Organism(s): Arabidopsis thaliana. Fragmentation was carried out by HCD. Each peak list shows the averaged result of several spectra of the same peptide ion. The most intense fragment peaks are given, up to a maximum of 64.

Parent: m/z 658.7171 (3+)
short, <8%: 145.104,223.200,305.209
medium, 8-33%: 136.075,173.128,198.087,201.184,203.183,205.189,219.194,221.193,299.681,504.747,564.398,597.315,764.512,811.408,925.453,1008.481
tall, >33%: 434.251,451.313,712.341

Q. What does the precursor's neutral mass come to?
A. 1973.129 Da, where the mass equals 3 times (m/z − 1.00728).

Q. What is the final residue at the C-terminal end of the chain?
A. K = lysine.

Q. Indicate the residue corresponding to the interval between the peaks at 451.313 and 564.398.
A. Delta = 113.085; match: leucine or isoleucine (L/I) (residue mass 113.084).

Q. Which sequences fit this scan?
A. (itraq8)-EYDVNTAISLLK(itraq8)
Estimated probability: 99%
Other candidates: -

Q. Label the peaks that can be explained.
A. imm(Y) at 136.075; tag ion at 305.209; b1+ at 434.251; y1+ at 451.313; y2+ at 564.398; b2+ at 597.315; b3+ at 712.341; y4+ at 764.512; b4+ at 811.408; b5+ at 925.453; b6-H2O+ at 1008.481

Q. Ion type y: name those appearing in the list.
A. y1, y2 and y4.

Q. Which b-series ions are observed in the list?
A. b1, b2, b3, b4 and b5.

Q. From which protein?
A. Large ribosomal subunit protein uL1c (RPL1, Q9LY66), residues 128 to 139.

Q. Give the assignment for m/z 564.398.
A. mz=564.398; ion=y2+; description=the last 2 residues (LK), charge 1+